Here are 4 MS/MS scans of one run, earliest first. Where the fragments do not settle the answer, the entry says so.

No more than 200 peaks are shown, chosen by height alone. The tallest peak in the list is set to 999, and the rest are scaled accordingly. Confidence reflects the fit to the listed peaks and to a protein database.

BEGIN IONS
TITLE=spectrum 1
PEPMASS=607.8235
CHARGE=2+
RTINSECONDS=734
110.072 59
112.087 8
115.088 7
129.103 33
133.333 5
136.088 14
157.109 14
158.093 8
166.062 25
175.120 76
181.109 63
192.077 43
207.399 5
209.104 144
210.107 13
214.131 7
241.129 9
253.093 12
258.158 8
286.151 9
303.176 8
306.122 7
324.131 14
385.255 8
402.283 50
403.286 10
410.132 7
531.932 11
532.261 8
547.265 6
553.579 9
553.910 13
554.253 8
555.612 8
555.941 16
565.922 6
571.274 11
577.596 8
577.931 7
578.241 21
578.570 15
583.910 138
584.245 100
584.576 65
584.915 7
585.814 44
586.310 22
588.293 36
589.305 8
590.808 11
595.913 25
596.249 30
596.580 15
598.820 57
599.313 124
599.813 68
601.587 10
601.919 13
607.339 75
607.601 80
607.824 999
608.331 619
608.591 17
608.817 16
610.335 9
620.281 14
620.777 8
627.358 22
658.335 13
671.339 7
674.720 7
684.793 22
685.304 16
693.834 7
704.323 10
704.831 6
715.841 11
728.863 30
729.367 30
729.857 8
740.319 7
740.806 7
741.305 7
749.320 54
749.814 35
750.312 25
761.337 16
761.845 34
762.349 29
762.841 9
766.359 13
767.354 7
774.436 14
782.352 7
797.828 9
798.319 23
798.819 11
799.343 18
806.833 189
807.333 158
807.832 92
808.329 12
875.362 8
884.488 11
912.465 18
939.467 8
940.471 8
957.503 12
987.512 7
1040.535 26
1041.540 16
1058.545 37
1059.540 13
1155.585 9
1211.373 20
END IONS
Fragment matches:
112.09,imm(R-NH3)
157.11,y1-H2O+
158.09,y1-NH3+
175.12,y1+
241.13,b2-NH3+
258.16,b2+
286.15,y2-NH3+
303.18,y2+
571.27,b4-NH3+
588.29,b4+
598.82,prec-H2O++
599.31,prec-NH3++
599.81,prec-NH3++ 13C
607.82,prec++
608.33,prec++ 13C
610.34,y5-NH3+
627.36,y5+
782.35,b6-NH3+
912.47,b7+
957.50,y7+
1040.54,b8+
1041.54,b8+ 13C
1058.55,y8+
1059.54,y8+ 13C
Candidate: RTW[+15.9949]QPNLQR
Reliability: 60%
Runners-up: none of these - 40%
Neutral mass: 1213.632 Da

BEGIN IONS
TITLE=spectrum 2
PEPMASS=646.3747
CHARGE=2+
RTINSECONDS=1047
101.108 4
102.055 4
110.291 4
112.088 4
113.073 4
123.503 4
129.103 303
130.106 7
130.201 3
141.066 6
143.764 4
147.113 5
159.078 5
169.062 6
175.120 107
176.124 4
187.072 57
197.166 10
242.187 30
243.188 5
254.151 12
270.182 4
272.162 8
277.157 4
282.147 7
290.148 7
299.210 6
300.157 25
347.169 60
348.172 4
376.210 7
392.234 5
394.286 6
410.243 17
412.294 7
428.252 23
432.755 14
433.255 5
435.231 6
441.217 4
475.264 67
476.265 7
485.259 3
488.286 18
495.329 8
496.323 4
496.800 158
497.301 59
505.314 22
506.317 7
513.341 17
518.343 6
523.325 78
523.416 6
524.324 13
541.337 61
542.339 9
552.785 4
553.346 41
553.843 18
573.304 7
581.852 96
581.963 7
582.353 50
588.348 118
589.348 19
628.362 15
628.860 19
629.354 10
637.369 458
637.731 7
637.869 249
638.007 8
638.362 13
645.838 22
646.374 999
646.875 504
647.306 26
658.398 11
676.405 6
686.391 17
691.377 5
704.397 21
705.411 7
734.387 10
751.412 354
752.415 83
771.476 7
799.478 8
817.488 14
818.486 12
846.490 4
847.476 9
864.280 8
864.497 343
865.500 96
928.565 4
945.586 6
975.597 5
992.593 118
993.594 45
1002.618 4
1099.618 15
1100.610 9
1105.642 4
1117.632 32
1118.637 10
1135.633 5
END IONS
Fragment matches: none
Candidate: no peptide assigned
Neutral mass: 1290.735 Da

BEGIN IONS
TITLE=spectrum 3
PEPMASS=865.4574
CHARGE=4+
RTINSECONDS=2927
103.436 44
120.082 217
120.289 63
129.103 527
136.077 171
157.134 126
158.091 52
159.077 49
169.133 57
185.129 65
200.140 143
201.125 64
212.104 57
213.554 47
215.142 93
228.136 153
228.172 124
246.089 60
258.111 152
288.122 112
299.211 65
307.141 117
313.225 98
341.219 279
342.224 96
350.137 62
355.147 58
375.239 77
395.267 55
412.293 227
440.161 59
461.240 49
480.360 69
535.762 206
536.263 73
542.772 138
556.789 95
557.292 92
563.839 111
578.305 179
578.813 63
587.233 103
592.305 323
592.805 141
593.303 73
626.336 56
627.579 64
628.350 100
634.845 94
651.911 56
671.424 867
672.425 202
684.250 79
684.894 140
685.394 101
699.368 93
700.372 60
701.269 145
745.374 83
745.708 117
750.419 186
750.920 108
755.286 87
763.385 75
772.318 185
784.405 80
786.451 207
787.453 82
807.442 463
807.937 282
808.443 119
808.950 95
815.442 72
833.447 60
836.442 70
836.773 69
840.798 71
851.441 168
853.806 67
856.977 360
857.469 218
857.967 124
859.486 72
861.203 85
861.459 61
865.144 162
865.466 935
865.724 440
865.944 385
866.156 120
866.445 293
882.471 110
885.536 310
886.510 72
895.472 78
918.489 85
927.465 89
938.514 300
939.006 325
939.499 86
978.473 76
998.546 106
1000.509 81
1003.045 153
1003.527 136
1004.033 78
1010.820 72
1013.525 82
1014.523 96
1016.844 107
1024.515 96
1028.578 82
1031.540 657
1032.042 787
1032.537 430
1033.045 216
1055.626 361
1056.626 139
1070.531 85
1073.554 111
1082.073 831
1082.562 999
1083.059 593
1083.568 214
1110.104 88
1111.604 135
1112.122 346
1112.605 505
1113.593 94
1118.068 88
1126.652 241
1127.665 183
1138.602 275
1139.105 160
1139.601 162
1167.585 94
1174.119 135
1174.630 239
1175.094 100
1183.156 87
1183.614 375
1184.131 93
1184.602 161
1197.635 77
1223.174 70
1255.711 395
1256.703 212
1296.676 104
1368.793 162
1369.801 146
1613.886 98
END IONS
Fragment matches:
120.08,imm(F)
136.08,imm(Y)
157.13,AL-CO internal
158.09,y1-NH3+
159.08,TG internal
185.13,AL internal
200.14,KA internal
201.13,VT internal
215.14,LT internal
228.17,b2+
258.11,EAG internal
288.12,TGE internal
299.21,b3+
313.23,KAL internal
341.22,AGIV internal
342.22,AGIV internal 13C
350.14,GEY internal
375.24,y3+
395.27,b4-NH3+
412.29,b4+
440.16,PD[-18.0106]GMG internal
556.79,b11++
557.29,b11++ 13C
563.84,y11++
587.23,PD[-18.0106]GMGF internal
592.31,b12++
592.81,b12++ 13C
593.30,b12++ 13C2
628.35,y12++
671.42,y6+
672.43,y6+ 13C
684.89,y13++
685.39,y13++ 13C
699.37,b14++
750.42,y14++
750.92,y14++ 13C
786.45,y7+
787.45,y7+ 13C
807.44,y15++
807.94,y15++ 13C
808.44,y15++ 13C2
808.95,y15++ 13C3
833.45,b9-H2O+
851.44,b9+
856.98,y16++
861.20,prec-NH3++++
861.46,prec-NH3++++ 13C
885.54,y8+
938.51,y17++
1003.05,y18++
1031.54,y19++
1032.04,y19++ 13C
1032.54,y19++ 13C2
1033.05,y19++ 13C3
1055.63,y10+
1056.63,y10+ 13C
1073.55,y20-NH3++
1082.07,y20++
1126.65,y11+
1127.67,y11+ 13C
1138.60,y21++
1139.11,y21++ 13C
1139.60,y21++ 13C2
1174.12,y22++
1174.63,y22++ 13C
1183.61,b12+
1255.71,y12+
1296.68,b13+
1368.79,y13+
1369.80,y13+ 13C
1613.89,y15+
Candidate: VKALPD[-18.0106]GMGFNALTGEYVNMIEAGIVDPAKVTR
Reliability: 80%
Runners-up: none of these - 20%
Neutral mass: 3457.800 Da

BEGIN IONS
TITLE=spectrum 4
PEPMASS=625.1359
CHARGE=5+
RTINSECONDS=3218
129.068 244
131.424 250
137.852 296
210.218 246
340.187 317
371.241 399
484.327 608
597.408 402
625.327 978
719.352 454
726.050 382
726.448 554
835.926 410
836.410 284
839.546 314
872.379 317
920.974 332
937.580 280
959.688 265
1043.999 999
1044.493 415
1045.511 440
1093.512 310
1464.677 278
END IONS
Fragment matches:
129.07,b2+
340.19,PLE internal
371.24,y3+
484.33,y4+
597.41,y5+
726.45,y6+
835.93,b15++
839.55,y7+
872.38,b8+
920.97,b17++
1044.00,b19++
1044.49,b19++ 13C
1093.51,b20++
Candidate: GAERVDDD[+14.0157]AVLMREVLGMDVPLELIVPR
Reliability: 10%
Runners-up: GAERVD[+14.0157]DDAVLMREVLGMDVPLELIVPR - 10%; GAERVDD[+14.0157]DAVLMREVLGMDVPLELIVPR - 10%; none of these - 70%
The site of the modification is ambiguous.
Neutral mass: 3120.643 Da

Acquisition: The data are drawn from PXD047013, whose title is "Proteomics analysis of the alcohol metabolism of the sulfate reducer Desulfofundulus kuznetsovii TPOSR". The sample under study is from Desulfofundulus sp. TPOSR. Experimental condition: strain: TPOSR (DSM 110707); genome: GCF_011393055.1; material: cells; treatment: lactate (20 mM) as electron donor; time: mid-exponential phase. Peptides were generated by digestion with trypsin. Instrument used: Orbitrap Exploris 480. Fragmentation used: HCD.